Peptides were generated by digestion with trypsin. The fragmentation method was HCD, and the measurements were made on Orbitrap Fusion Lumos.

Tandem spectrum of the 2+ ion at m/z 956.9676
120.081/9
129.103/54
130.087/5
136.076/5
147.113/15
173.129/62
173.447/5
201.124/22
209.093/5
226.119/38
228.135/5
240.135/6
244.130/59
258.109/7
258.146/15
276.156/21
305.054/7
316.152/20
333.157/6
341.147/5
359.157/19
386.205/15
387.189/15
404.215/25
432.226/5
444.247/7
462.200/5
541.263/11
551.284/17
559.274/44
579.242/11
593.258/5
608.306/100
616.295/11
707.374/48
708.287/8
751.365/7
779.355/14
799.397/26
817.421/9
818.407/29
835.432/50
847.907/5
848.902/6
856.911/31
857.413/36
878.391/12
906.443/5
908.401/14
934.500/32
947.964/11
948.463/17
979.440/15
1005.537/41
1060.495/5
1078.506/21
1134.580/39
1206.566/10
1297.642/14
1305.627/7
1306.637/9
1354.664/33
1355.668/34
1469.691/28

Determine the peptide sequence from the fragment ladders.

Taking the precursor at m/z 956.9676 with its charge of 2+, we get a neutral mass of 1911.921 Da.

With water plus a proton (19.018) as the starting point, the y ladder from the C-terminus reads:
y1 147.113: +128.095 = K
y2 276.156: +129.043 = E
y3 404.215: +128.059 = Q
y4 551.284: +147.069 = F
y5 608.306: +57.022 = G
y6 707.374: +99.068 = V
y7 835.432: +128.058 = Q
y8 934.500: +99.068 = V
y9 1005.537: +71.037 = A
y10 1134.580: +129.043 = E
y11 1297.642: +163.062 = Y
y12 1354.664: +57.022 = G
y13 1469.691: +115.027 = D
Last y ion to whole peptide (MH+): 443.24 = an unassigned stretch

Reading from the N-terminal end, the b series starts at a proton (1.007):
b2 201.124: +200.117 = a gap that may be L/I + S, or T + V (this step gives no order)
b3 316.152: +115.028 = D
b4 444.247: +128.095 = K
b5 559.274: +115.027 = D
b6 616.295: +57.021 = G
b7 779.355: +163.060 = Y
b8 908.401: +129.046 = E
b9 979.440: +71.039 = A
b10 1078.506: +99.066 = V
b11 1206.566: +128.060 = Q
b12 1305.627: +99.061 = V

Reading, N- to C-terminus: [200.117 Da]DKDGYEAVQVGFQEK (unresolved stretches are given as masses).

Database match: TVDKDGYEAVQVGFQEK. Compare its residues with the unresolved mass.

The gap of 200.117 is TV, calculated 200.116.
Whole peptide: calculated 1911.921 Da, measured 1911.921.

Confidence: high, 99%
What each peak is:
mz,ion
608.306,y5
173.129,a2
244.130,int. DK
129.103,y1-H2O
835.432,y7
707.374,y6
559.274,b5
1005.537,y9
1134.580,y10
857.413,y15++ isotope
1355.668,y12 isotope
1354.664,y12
934.500,y8
856.911,y15++
818.407,y7-NH3
1469.691,y13
799.397,y14++
404.215,y3
201.124,b2
276.156,y2
1078.506,b10
316.152,b3
359.157,int. DKD
948.463,parent-NH3++
551.284,y4
258.146,y2-H2O
387.189,y3-NH3
979.440,b9
386.205,y3-H2O
147.113,y1
779.355,b7
1297.642,y11
908.401,b8
947.964,parent-H2O++
616.295,b6
541.263,b5-H2O
1206.566,b11
817.421,y7-H2O
120.081,immonium F
1306.637,b12 isotope
1305.627,b12
444.247,b4
258.109,int. QE
751.365,a7
333.157,int. GFQ
462.200,int. GFQE
130.087,y1-NH3
847.907,y15-H2O++
906.443,y16++
136.076,immonium Y
228.135,int. VQ
432.226,int. QVGF
1060.495,b10-H2O